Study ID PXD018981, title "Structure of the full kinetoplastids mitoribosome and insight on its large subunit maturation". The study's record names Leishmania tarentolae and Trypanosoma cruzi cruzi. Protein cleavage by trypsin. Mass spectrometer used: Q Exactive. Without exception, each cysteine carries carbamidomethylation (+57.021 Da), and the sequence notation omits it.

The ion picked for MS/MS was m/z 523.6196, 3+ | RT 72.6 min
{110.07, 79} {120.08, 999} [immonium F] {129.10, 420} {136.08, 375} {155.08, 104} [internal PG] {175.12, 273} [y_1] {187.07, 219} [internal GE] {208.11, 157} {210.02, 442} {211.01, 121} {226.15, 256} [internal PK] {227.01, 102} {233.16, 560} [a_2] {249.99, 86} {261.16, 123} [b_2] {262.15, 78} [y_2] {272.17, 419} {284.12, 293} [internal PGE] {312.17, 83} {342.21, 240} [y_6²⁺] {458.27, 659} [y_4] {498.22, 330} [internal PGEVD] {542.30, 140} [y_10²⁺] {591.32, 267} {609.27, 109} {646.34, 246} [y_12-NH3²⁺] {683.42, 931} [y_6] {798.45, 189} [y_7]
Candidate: FLQPGEVDPKPVSR, probability 0.99
Modifications: none
Molecular formula: C71H113N19O21
Share of listed intensity explained: 68%
Bond coverage: 7 of 13
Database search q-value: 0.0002
Precursor neutral mass: 1567.837 Da
Residues the ladder does not order: F1-L2, Q3-P4, G5-V7, P9-K10, P11-V12